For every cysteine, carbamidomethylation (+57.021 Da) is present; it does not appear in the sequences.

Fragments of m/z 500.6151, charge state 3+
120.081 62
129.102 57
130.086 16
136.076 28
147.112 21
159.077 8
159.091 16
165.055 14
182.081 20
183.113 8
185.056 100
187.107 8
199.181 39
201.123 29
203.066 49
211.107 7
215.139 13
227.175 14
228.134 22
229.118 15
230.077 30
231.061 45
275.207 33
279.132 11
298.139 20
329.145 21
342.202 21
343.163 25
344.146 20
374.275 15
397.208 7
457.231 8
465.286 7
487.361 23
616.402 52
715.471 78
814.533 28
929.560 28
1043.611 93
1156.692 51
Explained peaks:
| m/z | ion |
|---|---|
| 147.112 | y1 +K |
| 275.207 | y2 +K |
| 374.275 | y3 +V |
| 487.361 | y4 +L |
| 616.402 | y5 +E |
| 715.471 | y6 +V |
| 814.533 | y7 +V |
| 929.560 | y8 +D |
| 465.286 | y8^2+ |
| 1043.611 | y9 +N |
| 1156.692 | y10 +L |
| 231.061 | b2 +DD |
| 344.146 | b3 +L |
| 457.231 | b4 +L |
| 129.102 | y1-H2O |
| 130.086 | y1-NH3 |
| 203.066 | a2 |
| 199.181 | internal-LL-CO |
| 201.123 | internal-DL-CO |
| 227.175 | internal-LL |
| 228.134 | internal-LN |
| 229.118 | internal-DL |
| 230.077 | internal-ND |
| 329.145 | internal-NDV |
| 342.202 | internal-DLL |
| 343.163 | internal-LND |
Top candidate: DDLLNDVVELVKK
Posterior probability: 99%
Mods: none | Molecular formula: C66H114N16O23 | Calculated mass: 1498.8243 Da | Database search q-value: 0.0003 | Order not shown by the fragments: none

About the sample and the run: The sample was sourced from Nematostella vectensis. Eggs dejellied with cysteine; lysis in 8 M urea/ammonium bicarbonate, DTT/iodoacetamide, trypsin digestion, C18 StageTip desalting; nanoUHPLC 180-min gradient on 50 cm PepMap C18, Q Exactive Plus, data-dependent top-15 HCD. Proteolytic enzyme: trypsin. Fragments with a clear isotope pattern were recalculated as singly charged ions.